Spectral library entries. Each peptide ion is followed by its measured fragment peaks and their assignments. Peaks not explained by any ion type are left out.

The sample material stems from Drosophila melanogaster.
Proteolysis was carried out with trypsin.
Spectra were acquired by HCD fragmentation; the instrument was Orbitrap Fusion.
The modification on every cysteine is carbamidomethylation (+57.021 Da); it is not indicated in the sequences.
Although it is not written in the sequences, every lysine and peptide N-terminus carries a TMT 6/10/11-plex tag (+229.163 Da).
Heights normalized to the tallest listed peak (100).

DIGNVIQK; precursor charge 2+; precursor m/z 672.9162
230.17 100 whole tag
271.14 7 GNV internal
345.20 67 b1
376.27 44 y1
384.22 6 IGNV internal
430.29 17 a2
458.28 17 b2
486.32 5 y2-H2O
487.31 8 a3
504.33 28 y2
515.30 8 b3
601.35 10 a4
617.42 30 y3
629.34 60 b4
663.91 8 prec-H2O 2+
664.40 8 prec-NH3 2+
700.42 23 a5
716.48 9 y4
728.41 40 b5
813.50 5 y5-NH3
830.53 7 y5
841.50 28 b6
887.55 24 y6
969.55 13 b7
1000.63 15 y7
Estimated probability: 0.99

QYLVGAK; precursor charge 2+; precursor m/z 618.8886
136.08 24 immonium Y
228.14 9 VGA internal
230.17 100 whole tag
330.23 11 a1
358.23 38 b1
376.27 40 y1
493.30 16 a2
504.33 33 y3
521.29 23 b2
603.40 15 y4
606.38 9 a3
634.37 27 b3
716.49 16 y5
879.56 12 y6
Estimated probability: 0.99

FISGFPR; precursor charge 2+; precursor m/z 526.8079
112.09 12 immonium R-NH3
120.08 69 immonium F
158.09 21 y1-NH3
175.12 25 y1
230.17 84 whole tag
255.14 100 y2-NH3
272.17 25 y2
349.24 15 a1
377.24 36 b1
462.33 11 a2
476.26 8 y4
490.32 16 b2
563.29 18 y5
577.36 23 b3
606.38 7 a4
616.37 11 b4-H2O
634.37 79 b4
676.38 25 y6
753.45 52 a5
781.44 35 b5
Estimated probability: 0.99

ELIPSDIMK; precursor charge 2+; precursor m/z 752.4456
185.09 1 PS internal
230.17 54 whole tag
282.11 2 PSD-H2O internal
300.12 9 PSD internal
331.22 17 a1
359.21 65 b1
376.28 28 y1
413.20 8 IPSD internal
444.30 22 a2
472.30 100 b2
507.32 19 y2
544.24 2 PSDIM internal
557.39 16 a3
585.38 56 b3
620.40 25 y3
682.43 1 b4
735.43 6 y4
743.44 2 prec-H2O 2+
769.47 1 b5
822.46 9 y5
884.49 17 b6
901.50 6 y6-H2O
919.51 90 y6
997.58 3 b7
1032.59 10 y7
1128.61 2 b8
1145.68 6 y8
Estimated probability: 0.99

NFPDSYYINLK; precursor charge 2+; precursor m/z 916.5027
120.08 10 immonium F
136.08 12 immonium Y
230.17 100 whole tag
316.22 6 a1
344.21 44 b1
376.28 54 y1
463.29 27 a2
489.36 10 y2
491.28 32 b2
603.40 25 y3
626.25 7 PDSYY internal
703.36 29 b4
716.49 13 y4
790.39 9 b5
879.55 10 y5
953.46 14 b6
1088.52 8 a7
1116.52 14 b7
1129.64 8 y7
1229.60 11 b8
1341.72 11 y9
Estimated probability: 0.99

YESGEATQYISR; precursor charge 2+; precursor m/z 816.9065
112.09 10 immonium R-NH3
136.08 28 immonium Y
158.09 11 y1-NH3
175.12 47 y1
230.17 100 whole tag
245.12 8 y2-NH3
262.15 8 y2
301.15 4 ATQ internal
358.21 3 y3-NH3
365.24 15 a1
375.23 4 y3
393.23 11 b1
494.28 10 a2
522.28 13 b2
538.30 4 y4
609.31 4 b3
666.33 10 b4
767.38 6 a5
795.37 23 b5
838.44 15 y7
866.41 24 b6
939.46 5 a7
949.45 5 b7-H2O
967.46 10 b7
1067.52 8 a8
1077.50 6 b8-H2O
1095.51 18 b8
1111.53 17 y10
1240.58 15 y11
1258.57 5 b9
Estimated probability: 0.99